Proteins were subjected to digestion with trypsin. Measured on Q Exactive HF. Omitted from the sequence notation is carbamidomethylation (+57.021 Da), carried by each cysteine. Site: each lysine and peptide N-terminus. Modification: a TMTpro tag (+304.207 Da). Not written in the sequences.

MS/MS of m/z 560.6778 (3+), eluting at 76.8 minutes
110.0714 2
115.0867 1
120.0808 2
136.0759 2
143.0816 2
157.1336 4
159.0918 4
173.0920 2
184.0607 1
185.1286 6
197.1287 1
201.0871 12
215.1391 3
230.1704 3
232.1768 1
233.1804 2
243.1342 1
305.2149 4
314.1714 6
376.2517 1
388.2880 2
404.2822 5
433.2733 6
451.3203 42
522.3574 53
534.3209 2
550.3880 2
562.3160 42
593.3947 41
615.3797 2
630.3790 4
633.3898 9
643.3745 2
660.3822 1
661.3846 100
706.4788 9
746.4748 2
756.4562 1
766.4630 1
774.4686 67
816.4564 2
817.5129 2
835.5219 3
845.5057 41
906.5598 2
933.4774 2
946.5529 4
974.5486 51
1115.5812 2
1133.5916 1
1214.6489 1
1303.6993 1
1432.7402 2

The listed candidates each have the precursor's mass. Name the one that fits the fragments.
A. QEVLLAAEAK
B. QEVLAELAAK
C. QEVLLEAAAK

Answer: B (QEVLAELAAK).

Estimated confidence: 99%
Annotation: {"661.38": "b3", "774.47": "b4", "522.36": "y2", "974.55": "b6", "451.32": "y1", "562.32": "b2", "845.51": "b5", "593.39": "y3", "201.09": "int(AE)", "633.39": "a3", "706.48": "y4", "433.27": "b1", "185.13": "int(LA)", "314.17": "int(LAE)", "305.21": "whole tag", "157.13": "int(LA-CO)", "946.55": "a6", "835.52": "y5", "215.14": "int(EL-CO)", "746.47": "a4", "534.32": "a2", "817.51": "y5-H2O", "906.56": "y6", "173.09": "int(AE-CO)", "643.37": "b3-H2O", "615.38": "y9-H2O 2+", "143.08": "int(AA)", "243.13": "int(EL)", "115.09": "int(AA-CO)", "756.46": "b4-H2O"}